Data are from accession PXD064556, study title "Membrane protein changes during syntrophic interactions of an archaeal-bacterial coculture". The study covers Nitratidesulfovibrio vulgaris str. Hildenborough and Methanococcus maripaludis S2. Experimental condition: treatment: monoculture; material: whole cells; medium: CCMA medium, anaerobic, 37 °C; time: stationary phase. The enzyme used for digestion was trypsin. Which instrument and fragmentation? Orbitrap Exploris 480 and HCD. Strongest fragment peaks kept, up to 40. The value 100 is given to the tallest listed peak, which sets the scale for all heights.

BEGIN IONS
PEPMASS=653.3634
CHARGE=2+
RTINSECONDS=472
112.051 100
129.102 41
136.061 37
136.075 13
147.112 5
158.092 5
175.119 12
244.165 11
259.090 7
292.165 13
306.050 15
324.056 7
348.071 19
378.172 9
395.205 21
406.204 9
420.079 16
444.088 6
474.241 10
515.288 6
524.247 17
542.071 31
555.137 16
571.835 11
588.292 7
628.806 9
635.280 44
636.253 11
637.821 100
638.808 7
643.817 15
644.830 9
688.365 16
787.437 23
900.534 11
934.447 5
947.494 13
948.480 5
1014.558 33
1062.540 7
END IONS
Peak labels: 129.102 = y1-H2O, 136.075 = Imm-Y, 147.112 = y1, 244.165 = y2, 292.165 = b2, 406.204 = b3, 571.835 = y10++, 688.365 = y6, 787.437 = y7, 934.447 = b8, 1014.558 = y9, 1062.540 = b9
Possible peptides:
* YKNIVSNDKPK 99%
PTMs: none
Monoisotopic mass: 1304.7089 Da
Bond coverage: 8 of 10
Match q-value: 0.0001
From protein: Archaeal Lon protease (lon, Q6LY07)
Protein positions: 491-501
Species: Methanococcus maripaludis
Neutral mass: 1304.712 Da
Order taken from the database: S6-D8